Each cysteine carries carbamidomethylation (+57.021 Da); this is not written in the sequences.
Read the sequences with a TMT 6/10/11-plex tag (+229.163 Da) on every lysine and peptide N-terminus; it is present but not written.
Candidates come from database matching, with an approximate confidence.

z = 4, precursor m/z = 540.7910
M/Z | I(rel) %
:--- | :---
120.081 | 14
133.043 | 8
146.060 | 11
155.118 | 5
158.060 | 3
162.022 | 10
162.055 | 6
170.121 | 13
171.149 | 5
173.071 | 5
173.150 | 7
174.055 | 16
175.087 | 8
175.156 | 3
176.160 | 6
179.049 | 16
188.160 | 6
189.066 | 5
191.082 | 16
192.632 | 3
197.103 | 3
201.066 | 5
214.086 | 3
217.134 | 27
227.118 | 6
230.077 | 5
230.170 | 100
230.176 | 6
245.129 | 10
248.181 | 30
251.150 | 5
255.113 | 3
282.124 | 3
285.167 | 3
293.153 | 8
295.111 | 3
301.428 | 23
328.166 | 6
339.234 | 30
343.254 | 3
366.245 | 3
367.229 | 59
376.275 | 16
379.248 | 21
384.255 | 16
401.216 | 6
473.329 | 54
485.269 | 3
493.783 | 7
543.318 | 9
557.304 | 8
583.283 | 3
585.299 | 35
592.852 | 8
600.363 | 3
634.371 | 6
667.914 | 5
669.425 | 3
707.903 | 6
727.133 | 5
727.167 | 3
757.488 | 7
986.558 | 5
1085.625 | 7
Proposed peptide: HW(diox)PFM(ox)VVNDAGRPK (moderate); else HW(diox)P(ox)FMVVNDAGRPK (very weak)
Too few site-determining ions to place the modification firmly.
Precursor neutral mass: 2159.135 Da
What each peak is (best match): imm. F = 120.081 | whole tag = 230.170 | int AGR = 285.167 | b2²⁺ = 293.153 | a1 = 339.234 | b1 = 367.229 | y1 = 376.275 | y5²⁺ = 379.248 | y2 = 473.329 | y7-NH3²⁺ = 485.269 | y7²⁺ = 493.783 | y8²⁺ = 543.318 | a2 = 557.304 | b2 = 585.299 | y9²⁺ = 592.852 | y4-NH3 = 669.425 | y5 = 757.488 | y7 = 986.558 | y8 = 1085.625

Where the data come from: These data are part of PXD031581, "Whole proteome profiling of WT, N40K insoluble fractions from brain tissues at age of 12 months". Derived from Mus musculus. Sample conditions: run type: fraction series; material: hippocampus; time: 12 months of age; extract: RIPA-insoluble fraction (8 M urea, 2% SDS); tmt mix: wild type and N40K transgenic; fraction: 36. Protease for the digest: trypsin. Acquisition details: instrument Q Exactive HF, fragmentation HCD.